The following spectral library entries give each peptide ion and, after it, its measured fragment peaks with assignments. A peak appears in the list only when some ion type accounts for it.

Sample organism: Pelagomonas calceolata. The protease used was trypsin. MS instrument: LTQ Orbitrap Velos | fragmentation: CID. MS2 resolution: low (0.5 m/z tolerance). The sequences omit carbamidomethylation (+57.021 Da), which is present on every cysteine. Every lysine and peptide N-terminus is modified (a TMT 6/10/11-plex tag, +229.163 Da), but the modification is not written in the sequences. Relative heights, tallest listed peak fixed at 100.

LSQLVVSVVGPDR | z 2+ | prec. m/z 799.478
315.26=30[a1] 343.24=58[b1] 427.20=28[y4-NH3] 430.36=26[b2] 444.24=23[y4] 543.35=23[y5]
558.53=75[b3] 643.46=24[a4] 671.51=100[b4] 672.51=42[b4 iso1] 729.46=70[y7] 730.37=28[y7 iso1]
742.71=23[a5] 770.58=100[b5] 771.78=39[b5 iso1] 828.49=68[y8] 829.44=28[y8 iso1] 869.61=75[b6]
870.68=27[b6 iso1] 927.55=70[y9] 928.57=42[y9 iso1] 956.68=38[b7] 1037.71=42[b8-H2O] 1038.73=31[b8-H2O iso1]
1040.86=53[y10] 1041.70=30[y10 iso1] 1154.83=50[b9] 1155.77=29[b9 iso1] 1168.87=27[y11] 1255.73=91[y12]
1256.80=69[y12 iso1] 1424.02=25[b12]
Estimated confidence: confident

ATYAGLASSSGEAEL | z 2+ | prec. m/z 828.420
402.46=8[b2] 565.35=17[b3] 605.36=10[y6] 636.39=20[b4] 692.40=17[y7] 693.40=48[b5]
694.47=10[b5 iso1] 778.59=30[a6] 779.44=33[y8] 780.39=8[y8 iso1] 850.45=21[y9] 877.58=100[b7]
878.57=25[b7 iso1] 963.51=5[y10] 964.62=46[b8] 965.68=9[b8 iso1] 1020.65=10[y11] 1033.70=6[b9-H2O]
1051.67=25[b9] 1052.70=5[b9 iso1] 1091.59=7[y12] 1138.70=17[b10] 1324.72=22[b12] 1325.70=10[b12 iso1]
1395.79=17[b13] 1396.76=8[b13 iso1]
Estimated confidence: confident